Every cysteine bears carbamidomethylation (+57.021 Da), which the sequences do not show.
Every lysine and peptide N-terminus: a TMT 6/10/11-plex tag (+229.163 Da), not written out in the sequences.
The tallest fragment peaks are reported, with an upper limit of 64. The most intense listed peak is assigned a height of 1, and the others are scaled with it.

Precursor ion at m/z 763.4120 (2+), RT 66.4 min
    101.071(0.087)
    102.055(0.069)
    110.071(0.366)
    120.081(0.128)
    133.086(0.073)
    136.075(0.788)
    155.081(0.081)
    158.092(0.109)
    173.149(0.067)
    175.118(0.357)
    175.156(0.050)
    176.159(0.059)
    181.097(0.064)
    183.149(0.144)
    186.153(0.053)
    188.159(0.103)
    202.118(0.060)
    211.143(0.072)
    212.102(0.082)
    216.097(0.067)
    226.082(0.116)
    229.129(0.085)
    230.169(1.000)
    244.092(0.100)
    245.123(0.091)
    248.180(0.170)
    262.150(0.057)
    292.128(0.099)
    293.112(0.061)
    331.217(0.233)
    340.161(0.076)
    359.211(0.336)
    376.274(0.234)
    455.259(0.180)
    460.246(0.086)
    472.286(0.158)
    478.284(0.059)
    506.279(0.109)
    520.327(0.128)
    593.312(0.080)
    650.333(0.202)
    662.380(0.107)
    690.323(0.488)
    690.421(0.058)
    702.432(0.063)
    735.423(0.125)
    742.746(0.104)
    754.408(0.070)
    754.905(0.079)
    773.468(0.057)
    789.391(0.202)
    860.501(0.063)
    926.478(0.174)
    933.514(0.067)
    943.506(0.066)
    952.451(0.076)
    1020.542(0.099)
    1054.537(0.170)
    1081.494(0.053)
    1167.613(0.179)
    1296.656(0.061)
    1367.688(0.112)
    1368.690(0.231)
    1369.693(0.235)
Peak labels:
175.118 → y1 +R
262.150 → y2 +S
472.286 → y4 +PL
933.514 → y8
1020.542 → y9 +S
1167.613 → y10 +F
359.211 → b1 +E
506.279 → b2 +F
593.312 → b3 +S
650.333 → b4 +G
926.478 → b6 +LY
1054.537 → b7 +Q
158.092 → y1-17
245.123 → y2-17
455.259 → y4-17
331.217 → a1
478.284 → a2
754.408 → precursor-18^2
754.905 → precursor-17^2
292.128 → int FSG
101.071 → imm Q
102.055 → imm E
120.081 → imm F
136.075 → imm Y
230.169 → intact tag
Peptide: EFSGLYQPLSR - 99%
PTMs: only the fixed ones
Molecular formula: C67[13C]4H109N16[15N]O20
Precursor mass error: -2.9 ppm
Cleavages seen: 8 of 10
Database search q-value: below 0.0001
Measured neutral mass: 1524.809 Da
Order not fixed by the main ion series: L5-Y6, P8-L9

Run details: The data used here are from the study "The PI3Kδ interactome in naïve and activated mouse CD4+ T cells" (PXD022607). In terms of species, the sample is from Mus musculus. Conditions of this sample: material: CD4+ T cell blasts; extract: streptavidin affinity purification; mixed: p110δ-AviTag vs control pull-down, unstimulated vs TCR-stimulated. The peptides come from proteins digested with trypsin. Run on Q Exactive Plus, fragmented with HCD.